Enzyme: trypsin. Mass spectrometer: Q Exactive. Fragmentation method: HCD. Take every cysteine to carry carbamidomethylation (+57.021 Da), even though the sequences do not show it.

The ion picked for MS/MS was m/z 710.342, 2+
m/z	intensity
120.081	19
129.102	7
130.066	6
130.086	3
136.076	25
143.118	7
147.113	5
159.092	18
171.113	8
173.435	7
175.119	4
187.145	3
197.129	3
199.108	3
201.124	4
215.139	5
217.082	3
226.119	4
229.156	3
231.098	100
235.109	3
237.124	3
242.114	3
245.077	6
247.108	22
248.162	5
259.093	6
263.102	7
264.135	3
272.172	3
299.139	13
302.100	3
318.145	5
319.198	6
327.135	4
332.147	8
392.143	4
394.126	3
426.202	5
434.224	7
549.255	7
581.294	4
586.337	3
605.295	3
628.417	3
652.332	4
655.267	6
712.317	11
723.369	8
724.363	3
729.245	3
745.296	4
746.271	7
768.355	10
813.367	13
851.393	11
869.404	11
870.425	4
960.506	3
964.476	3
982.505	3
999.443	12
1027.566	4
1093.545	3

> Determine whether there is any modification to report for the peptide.
Modifications to report: none.

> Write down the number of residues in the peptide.
Its length is 13 residues.

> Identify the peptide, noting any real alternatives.
YYADAIAAGEFTK, almost certain

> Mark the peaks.
120.081	imm F
129.102	y(1)-H2O
130.086	y(1)-NH3
136.076	imm Y
147.113	y(1)
248.162	y(2)
299.139	a(2)
327.135	b(2)
581.294	y(5)
652.332	y(6)
723.369	y(7)
768.355	b(7)
1093.545	y(11)
Another precursor seems to contribute: QYANDNGVDGVWTYDDATK, charge 3, m/z 711.31; its peaks: y(3) 319.198, y(4) 434.224, y(5) 549.255, y(6) 712.317, y(7) 813.367, y(8) 999.443